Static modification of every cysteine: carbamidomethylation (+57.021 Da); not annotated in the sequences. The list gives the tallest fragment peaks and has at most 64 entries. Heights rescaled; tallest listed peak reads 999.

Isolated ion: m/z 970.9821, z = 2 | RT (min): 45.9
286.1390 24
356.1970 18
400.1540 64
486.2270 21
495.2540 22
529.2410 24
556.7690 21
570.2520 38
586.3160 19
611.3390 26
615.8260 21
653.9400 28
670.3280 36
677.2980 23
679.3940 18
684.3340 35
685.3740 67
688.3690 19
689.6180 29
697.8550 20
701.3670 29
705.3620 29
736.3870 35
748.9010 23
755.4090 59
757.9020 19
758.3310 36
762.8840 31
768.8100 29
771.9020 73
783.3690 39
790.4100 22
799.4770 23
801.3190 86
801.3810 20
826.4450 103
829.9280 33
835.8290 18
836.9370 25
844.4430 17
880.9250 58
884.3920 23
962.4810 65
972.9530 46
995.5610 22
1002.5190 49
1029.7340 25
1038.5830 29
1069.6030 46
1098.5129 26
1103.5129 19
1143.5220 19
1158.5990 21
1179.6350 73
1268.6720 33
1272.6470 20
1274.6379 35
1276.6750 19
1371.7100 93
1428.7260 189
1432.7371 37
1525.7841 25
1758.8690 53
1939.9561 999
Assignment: LREGLDAAGFQNVGIMSY (0.90)
Elemental formula: C85H133N23O27S
Bonds covered: 8 of 17
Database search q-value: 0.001
From protein: Delta-aminolevulinic acid dehydratase (SAMN05444388_108133, A0A1M5RFL4)
Organism: Flavobacterium johnsoniae
Cleavage: one end was not made by the enzyme
Order taken from the database: L1-A7, G9-Q11, S17-Y18
Assignments: b14+ at 1428.7260 | b8+ at 826.4450 | b13+ at 1371.7100 | parent-NH3++ at 962.4810 | y3+ at 400.1540 | b7+ at 755.4090 | y7+ at 783.3690 | y5+ at 570.2520 | b15-NH3++ at 762.8840 | y10-NH3+ at 1098.5129 | b16++ at 836.9370 | int(GLD) at 286.1390 | b11+ at 1158.5990 | b12+ at 1272.6470

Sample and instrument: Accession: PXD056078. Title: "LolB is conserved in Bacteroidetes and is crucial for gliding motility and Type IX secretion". Species sampled: Flavobacterium johnsoniae. The protease used was trypsin. Acquisition was done on timsTOF Pro.